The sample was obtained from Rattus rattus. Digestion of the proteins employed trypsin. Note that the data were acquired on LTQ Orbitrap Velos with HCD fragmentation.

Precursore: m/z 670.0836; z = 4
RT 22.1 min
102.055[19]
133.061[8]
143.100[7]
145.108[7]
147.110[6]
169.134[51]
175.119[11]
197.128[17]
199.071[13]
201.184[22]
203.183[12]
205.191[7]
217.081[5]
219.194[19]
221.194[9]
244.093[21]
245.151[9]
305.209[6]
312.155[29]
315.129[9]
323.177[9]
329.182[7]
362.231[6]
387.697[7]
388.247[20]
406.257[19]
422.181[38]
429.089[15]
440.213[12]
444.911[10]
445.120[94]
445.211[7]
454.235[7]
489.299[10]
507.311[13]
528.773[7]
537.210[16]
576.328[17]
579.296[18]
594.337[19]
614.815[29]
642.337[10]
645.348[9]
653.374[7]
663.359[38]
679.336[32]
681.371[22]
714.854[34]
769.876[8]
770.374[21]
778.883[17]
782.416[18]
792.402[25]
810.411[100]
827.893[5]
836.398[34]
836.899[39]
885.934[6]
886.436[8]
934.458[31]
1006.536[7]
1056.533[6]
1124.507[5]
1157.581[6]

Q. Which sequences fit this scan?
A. (itraq8)-TTSSEPVDQAEATSK(itraq8)DC(cam)SR
P(correct): 99%
Other possibilities: none found

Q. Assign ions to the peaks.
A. immonium E (102.055) | PV-CO internal (169.134) | y1 (175.119) | PV internal (197.128) | SE-H2O internal (199.071) | SE internal (217.081) | DQ internal (244.093) | tag ion (305.209) | PVD internal (312.155) | DQA internal (315.129) | b1 (406.257) | y3 (422.181) | PVDQ internal (440.213) | b2-H2O (489.299) | b2 (507.311) | y6(2+) (528.773) | y4 (537.210) | b3-H2O (576.328) | y7(2+) (579.296) | b3 (594.337) | y8(2+) (614.815) | a4 (653.374) | b4-H2O (663.359) | y9(2+) (679.336) | b4 (681.371) | y10(2+) (714.854) | y11-H2O(2+) (769.876) | y11-NH3(2+) (770.374) | y11(2+) (778.883) | a5 (782.416) | b5-H2O (792.402) | b5 (810.411) | y12(2+) (836.398) | y12(2+)+i (836.899) | y13(2+) (885.934) | y13(2+)+i (886.436) | y14(2+) (934.458) | b7 (1006.536) | y6 (1056.533) | y7 (1157.581)

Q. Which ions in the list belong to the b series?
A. b1, b2, b3, b4, b5 and b7.

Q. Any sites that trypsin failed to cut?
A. Number missed: 1, directly after K15.